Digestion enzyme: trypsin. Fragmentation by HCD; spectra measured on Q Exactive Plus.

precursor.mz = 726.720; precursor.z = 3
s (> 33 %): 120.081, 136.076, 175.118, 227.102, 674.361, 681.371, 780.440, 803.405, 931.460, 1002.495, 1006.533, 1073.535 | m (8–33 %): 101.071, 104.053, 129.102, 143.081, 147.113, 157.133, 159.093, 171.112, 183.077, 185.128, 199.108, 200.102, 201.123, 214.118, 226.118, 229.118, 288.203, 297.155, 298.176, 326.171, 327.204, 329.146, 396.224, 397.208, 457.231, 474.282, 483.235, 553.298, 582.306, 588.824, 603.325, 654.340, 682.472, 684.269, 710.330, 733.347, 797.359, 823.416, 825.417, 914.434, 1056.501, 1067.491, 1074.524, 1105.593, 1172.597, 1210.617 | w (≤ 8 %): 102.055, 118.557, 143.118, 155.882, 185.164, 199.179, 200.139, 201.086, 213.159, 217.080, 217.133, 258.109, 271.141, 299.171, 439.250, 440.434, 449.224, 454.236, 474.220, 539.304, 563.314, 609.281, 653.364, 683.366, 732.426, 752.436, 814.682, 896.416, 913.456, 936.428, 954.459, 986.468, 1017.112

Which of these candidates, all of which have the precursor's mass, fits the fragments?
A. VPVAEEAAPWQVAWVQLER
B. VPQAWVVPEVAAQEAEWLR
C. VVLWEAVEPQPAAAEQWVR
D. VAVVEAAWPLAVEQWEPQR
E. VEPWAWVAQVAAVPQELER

VPQAWVVPEVAAQEAEWLR, candidate B.

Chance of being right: 0.99
Fragment ions:
y(1): 175.118
y(2): 288.203
y(3): 474.282
y(4): 603.325
y(5): 674.361
y(6): 803.405
y(7): 931.460
y(8): 1002.495
y(9): 1073.535
y(10): 1172.597
b(4): 396.224
b(5): 582.306
b(6): 681.371
b(7): 780.440
b(9): 1006.533
b(10): 1105.593
y(7)-H2O: 913.456
y(7)-NH3: 914.434
y(7)-H2O(2+): 457.231
y(9)-NH3: 1056.501
int. AA: 143.081
int. VA-CO: 143.118
int. VA: 171.112
int. EA-H2O: 183.077
int. PE-CO: 199.108
int. QA: 200.102
int. EA: 201.086
int. EV-CO: 201.123
int. PQ: 226.118
int. PE: 227.102
int. EV: 229.118
int. QE: 258.109
int. AAQ: 271.141
int. PQA: 297.155
int. VPE: 326.171
int. AQE: 329.146
int. PEVA: 397.208
int. PQAW: 483.235
immonium Q: 101.071
immonium E: 102.055
immonium W: 159.093